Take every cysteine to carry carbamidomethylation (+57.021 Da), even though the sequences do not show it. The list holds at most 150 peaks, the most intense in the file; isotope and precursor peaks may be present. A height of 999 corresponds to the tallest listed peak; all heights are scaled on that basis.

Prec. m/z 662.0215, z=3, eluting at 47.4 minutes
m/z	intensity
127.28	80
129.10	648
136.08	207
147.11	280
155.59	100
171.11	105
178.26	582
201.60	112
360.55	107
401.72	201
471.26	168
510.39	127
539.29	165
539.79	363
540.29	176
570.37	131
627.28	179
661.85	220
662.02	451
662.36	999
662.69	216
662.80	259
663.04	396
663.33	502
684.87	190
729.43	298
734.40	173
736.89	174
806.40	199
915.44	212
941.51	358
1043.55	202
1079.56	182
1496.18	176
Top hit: GISDRDALSKPDPCVILK (strong)
PTMs: only the fixed ones; Molecular formula: C85H146N24O28S; Theoretical neutral mass: 1983.0459 Da; From protein: Copine-4 (Cpne4, Q8BLR2); Organism: Mus musculus
Fragment annotation:
ion	m/z
y1	147.11
y6	729.43
y8	941.51
y8(2+)	471.26
b2	171.11
b9	915.44
b10	1043.55
b15(2+)	806.40
y1-H2O	129.10
b6-NH3	627.28
parent(3+)	662.02
parent(3+) M+1	662.36

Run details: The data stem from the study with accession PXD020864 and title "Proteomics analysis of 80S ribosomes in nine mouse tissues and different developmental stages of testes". The sample was sourced from Mus musculus. Sample details: material: brain; time: adult; extract: 80S ribosome (monosome) proteins. Peptides were generated by digestion with trypsin. MS2 spectra: HCD, acquired on Orbitrap Fusion Lumos.